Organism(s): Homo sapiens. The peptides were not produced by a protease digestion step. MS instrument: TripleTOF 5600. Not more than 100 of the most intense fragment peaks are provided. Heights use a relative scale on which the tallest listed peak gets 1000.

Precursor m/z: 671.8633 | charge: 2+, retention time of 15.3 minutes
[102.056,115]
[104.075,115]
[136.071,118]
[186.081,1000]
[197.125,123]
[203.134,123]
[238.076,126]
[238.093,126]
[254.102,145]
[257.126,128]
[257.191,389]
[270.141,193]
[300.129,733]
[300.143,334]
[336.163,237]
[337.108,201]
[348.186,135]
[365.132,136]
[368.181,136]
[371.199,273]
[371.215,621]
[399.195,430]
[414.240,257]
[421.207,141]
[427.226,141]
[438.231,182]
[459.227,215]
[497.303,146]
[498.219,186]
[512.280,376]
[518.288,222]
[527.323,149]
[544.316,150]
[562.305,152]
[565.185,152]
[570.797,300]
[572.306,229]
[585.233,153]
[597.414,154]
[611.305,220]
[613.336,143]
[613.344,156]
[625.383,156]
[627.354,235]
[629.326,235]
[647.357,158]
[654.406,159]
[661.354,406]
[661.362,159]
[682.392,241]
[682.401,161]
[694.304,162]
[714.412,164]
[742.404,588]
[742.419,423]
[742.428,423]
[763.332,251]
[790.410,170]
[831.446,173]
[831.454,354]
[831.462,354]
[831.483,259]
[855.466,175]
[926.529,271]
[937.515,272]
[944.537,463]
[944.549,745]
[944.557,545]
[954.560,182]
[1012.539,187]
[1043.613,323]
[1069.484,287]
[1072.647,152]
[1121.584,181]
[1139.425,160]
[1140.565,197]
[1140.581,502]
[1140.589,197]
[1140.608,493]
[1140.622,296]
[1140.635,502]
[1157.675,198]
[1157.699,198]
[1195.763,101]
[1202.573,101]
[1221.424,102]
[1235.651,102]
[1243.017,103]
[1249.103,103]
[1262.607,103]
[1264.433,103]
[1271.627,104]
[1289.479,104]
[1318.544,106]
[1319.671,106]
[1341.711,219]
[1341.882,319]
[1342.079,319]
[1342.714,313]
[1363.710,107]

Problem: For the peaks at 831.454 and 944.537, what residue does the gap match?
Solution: The separation is 113.083, consistent with leucine or isoleucine (L/I) at residue mass 113.084.

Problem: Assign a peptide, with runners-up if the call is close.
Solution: GQNVIGLKDSQIA (prob. 90%)

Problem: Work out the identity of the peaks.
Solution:
b3	300.129
b4	399.195
b5	512.280
b11²⁺	570.797
b12²⁺	627.354
y6	661.354
b7	682.392
y8	831.454
y9-H2O	926.529
y9	944.537
b10	1012.539
y10	1043.613
b11	1140.608
y11-NH3	1140.622
y11	1157.675
b12-H2O	1235.651